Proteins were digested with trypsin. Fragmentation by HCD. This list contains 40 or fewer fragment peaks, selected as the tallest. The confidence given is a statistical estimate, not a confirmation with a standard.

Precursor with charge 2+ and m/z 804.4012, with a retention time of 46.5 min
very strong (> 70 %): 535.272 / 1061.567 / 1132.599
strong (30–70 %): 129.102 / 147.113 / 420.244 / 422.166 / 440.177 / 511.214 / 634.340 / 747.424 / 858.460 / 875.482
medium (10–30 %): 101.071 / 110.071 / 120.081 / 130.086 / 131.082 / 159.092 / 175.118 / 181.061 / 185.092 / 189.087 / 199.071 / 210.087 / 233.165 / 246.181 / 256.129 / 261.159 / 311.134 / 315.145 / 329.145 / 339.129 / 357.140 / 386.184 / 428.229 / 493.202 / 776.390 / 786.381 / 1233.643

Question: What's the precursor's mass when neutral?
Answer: Neutral mass = 2 × (m/z − 1.00728) = 1606.788 Da.

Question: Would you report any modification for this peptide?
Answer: Yes. Mods: deamidation on N11.

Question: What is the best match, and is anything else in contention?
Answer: ESGTTAWQLVN(deam)SSVK
Confidence: near certain

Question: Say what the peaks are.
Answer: immonium Q = 101.071 | y1-H2O+ = 129.102 | y1-NH3+ = 130.086 | y1+ = 147.113 | immonium W = 159.092 | a2+ = 189.087 | b2-H2O+ = 199.071 | y2+ = 246.181 | int. WQ = 315.145 | b4-H2O+ = 357.140 | int. AWQ = 386.184 | y4+ = 420.244 | int. WQL = 428.229 | y5+ = 535.272 | y6+ = 634.340 | y7+ = 747.424 | y8-NH3+ = 858.460 | y8+ = 875.482 | y9+ = 1061.567 | y10+ = 1132.599 | y11+ = 1233.643

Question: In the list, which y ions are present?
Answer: y1, y2, y4, y5, y6, y7, y8, y9, y10 and y11.

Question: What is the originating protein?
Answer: Titin (TTN, Q8WZ42), residues 29709 to 29723.

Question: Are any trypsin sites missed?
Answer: No site was missed.

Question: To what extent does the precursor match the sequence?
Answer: +2.5 ppm, based on a calculated m/z of 804.3992.